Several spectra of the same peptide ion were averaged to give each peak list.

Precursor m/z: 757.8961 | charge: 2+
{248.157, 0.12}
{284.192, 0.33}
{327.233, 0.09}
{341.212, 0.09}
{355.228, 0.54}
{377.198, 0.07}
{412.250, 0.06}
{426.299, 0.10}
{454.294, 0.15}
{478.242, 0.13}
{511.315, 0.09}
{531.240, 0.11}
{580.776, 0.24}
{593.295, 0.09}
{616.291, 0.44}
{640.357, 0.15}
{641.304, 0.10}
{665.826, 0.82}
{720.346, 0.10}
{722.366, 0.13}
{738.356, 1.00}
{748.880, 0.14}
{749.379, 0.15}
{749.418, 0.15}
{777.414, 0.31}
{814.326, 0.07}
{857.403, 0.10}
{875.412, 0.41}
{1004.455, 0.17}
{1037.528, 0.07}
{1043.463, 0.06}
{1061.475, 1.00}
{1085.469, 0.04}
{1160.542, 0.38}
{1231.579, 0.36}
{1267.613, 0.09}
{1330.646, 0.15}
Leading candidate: AIVAVGEHPYTETK [high]
PTMs: none | Formula: C68H107N17O22
Matched peaks: y2 (248.157), y3 (377.198), y4 (478.242), y5 (641.304), y6 (738.356), y7 (875.412), y8 (1004.455), y9 (1061.475), y9++ (531.240), y10 (1160.542), y10++ (580.776), y11 (1231.579), y11++ (616.291), y12 (1330.646), y12++ (665.826), y13++ (722.366), b3 (284.192), b4 (355.228), b5 (454.294), b6 (511.315), b7 (640.357), b8 (777.414), b10 (1037.528), b12 (1267.613), y6-H2O (720.346), y7-H2O (857.403), y9-H2O (1043.463), a4 (327.233), a5 (426.299), a8 (749.418), prec-H2O++ (748.880), prec-NH3++ (749.379)

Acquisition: Organism(s): Zea mays. Fragmentation = CID.